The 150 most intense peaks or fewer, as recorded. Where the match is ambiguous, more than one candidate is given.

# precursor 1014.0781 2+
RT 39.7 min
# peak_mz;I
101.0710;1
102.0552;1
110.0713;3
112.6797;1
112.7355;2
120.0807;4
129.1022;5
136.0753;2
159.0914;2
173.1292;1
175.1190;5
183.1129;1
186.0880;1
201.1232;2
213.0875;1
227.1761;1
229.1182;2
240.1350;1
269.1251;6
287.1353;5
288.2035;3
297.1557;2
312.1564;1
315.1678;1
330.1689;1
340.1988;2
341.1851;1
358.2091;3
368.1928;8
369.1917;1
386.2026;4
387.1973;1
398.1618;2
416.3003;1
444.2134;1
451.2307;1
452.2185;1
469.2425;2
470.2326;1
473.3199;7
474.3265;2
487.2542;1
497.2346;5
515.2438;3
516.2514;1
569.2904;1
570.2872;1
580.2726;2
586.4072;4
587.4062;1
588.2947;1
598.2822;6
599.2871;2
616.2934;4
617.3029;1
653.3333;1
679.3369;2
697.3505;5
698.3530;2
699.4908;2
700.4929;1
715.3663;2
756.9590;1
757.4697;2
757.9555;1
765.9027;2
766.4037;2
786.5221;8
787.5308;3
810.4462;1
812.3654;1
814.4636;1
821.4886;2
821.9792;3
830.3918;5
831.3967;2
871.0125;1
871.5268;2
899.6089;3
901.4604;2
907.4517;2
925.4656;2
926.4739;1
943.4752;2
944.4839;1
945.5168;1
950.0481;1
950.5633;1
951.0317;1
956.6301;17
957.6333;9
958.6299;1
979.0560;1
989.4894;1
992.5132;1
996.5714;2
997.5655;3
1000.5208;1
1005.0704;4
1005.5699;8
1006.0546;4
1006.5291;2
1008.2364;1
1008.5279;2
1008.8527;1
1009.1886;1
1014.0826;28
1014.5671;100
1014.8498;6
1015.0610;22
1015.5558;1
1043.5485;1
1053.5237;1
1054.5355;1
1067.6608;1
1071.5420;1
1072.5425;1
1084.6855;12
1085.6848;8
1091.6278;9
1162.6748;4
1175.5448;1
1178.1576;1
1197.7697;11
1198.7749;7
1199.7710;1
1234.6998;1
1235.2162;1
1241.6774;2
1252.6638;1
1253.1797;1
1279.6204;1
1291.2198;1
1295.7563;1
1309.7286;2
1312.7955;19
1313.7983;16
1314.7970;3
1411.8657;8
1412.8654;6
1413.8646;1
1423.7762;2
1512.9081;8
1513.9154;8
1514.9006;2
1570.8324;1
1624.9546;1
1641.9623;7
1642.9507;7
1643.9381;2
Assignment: AGGTVETVDLQGLSLLGKIR 99%
Elemental formula: C88H155N25O29
Monoisotopic mass: 2026.1423 Da
Error: -0.3 ppm
Share of listed intensity explained: 55%
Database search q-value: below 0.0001
Source protein: Nucleoside-diphosphate sugar epimerase (Amuc_0441, B2UNG7)
Residues: 28-47
Organism: Akkermansia muciniphila
Residues whose order the peaks leave open: A1-G2
Peak labels: 175.1190 is y1, 288.2035 is y2, 416.3003 is y3, 473.3199 is y4, 586.4072 is y5, 699.4908 is y6, 786.5221 is y7, 899.6089 is y8, 956.6301 is y9, 1084.6855 is y10, 1197.7697 is y11, 1312.7955 is y12, 1411.8657 is y13, 1512.9081 is y14, 756.9590 is y14++, 1641.9623 is y15, 821.4886 is y15++, 871.0125 is y16++, 950.0481 is y18++, 186.0880 is b3, 287.1353 is b4, 386.2026 is b5, 515.2438 is b6, 616.2934 is b7, 715.3663 is b8, 830.3918 is b9, 943.4752 is b10, 1071.5420 is b11, 1067.6608 is y10-NH3, 1295.7563 is y12-NH3, 269.1251 is b4-H2O, 368.1928 is b5-H2O, 497.2346 is b6-H2O, 598.2822 is b7-H2O, 697.3505 is b8-H2O, 925.4656 is b10-H2O, 1053.5237 is b11-H2O, 101.0710 is a2, 358.2091 is a5, 487.2542 is a6, 1005.0704 is parent-H2O++, 1005.5699 is parent-NH3++, 1014.0826 is parent++, 173.1292 is int. TV-CO, 183.1129 is int. TV-H2O, 201.1232 is int. TV, 227.1761 is int. LL, 229.1182 is int. VE, 312.1564 is int. TVE-H2O, 315.1678 is int. GGTV, 330.1689 is int. TVE, 102.0552 is immonium E, 474.3265 is y4 isotope, 516.2514 is b6 isotope, 587.4062 is y5 isotope, 599.2871 is b7-H2O isotope, 698.3530 is b8-H2O isotope, 700.4929 is y6 isotope, 787.5308 is y7 isotope, 831.3967 is b9 isotope, 926.4739 is b10-H2O isotope, 944.4839 is b10 isotope, 957.6333 is y9 isotope, 958.6299 is y9 2nd isotope, 1054.5355 is b11-H2O isotope, 1072.5425 is b11 isotope, 1085.6848 is y10 isotope, 1198.7749 is y11 isotope, 1199.7710 is y11 2nd isotope, 1313.7983 is y12 isotope, 1314.7970 is y12 2nd isotope, 1412.8654 is y13 isotope, 1413.8646 is y13 2nd isotope, 1513.9154 is y14 isotope
Looks chimeric with: GAVGSSFNFAPALYQKLMK, charge 2, m/z 1015.03; its peaks: 1091.6278 is y9, 1162.6748 is y10, 1309.7286 is y11, 1423.7762 is y12

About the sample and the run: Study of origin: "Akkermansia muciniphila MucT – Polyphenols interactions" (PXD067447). Sample source (organism): Akkermansia muciniphila ATCC BAA-835. Sample details: strain: MucT (ATCC BAA-835); material: cells; medium: basal medium; treatment: vehicle control; time: 21 h. Cleaved with trypsin. Acquired on Orbitrap Exploris 480 with HCD.